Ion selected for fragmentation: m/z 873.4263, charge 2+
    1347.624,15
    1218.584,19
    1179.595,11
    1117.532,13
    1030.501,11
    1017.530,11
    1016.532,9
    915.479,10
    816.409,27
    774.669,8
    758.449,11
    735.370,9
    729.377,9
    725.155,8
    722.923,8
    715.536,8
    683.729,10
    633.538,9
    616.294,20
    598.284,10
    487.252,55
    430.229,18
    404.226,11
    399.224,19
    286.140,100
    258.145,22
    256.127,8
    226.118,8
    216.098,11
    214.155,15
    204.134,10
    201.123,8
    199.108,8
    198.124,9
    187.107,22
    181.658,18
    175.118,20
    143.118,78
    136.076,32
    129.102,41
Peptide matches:
  (cam)-LDIETSDVSLEGPEGK (confidence 50%)
  LD(cam)IETSDVSLEGPEGK (confidence 25%)
Too few site-determining ions to place the modification firmly.
Annotated peaks under the best match: 129.102 y1-H2O+, 143.118 a1+, 187.107 y2-NH3+, 201.123 internal SL, 204.134 y2+, 258.145 a2+, 286.140 b2+, 399.224 b3+, 430.229 y4+, 487.252 y5+, 598.284 y6-H2O+, 616.294 y6+, 729.377 y7+, 816.409 y8+, 915.479 y9+, 1030.501 y10+, 1117.532 y11+, 1218.584 y12+, 1347.624 y13+

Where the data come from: Source species: Mus musculus. The sample: material: keratinocytes; genotype: Cre-inducible TurboID-MAP3K1 transgenic. The protein sample was treated with trypsin for digestion. MS2 spectra: HCD, acquired on Orbitrap Eclipse.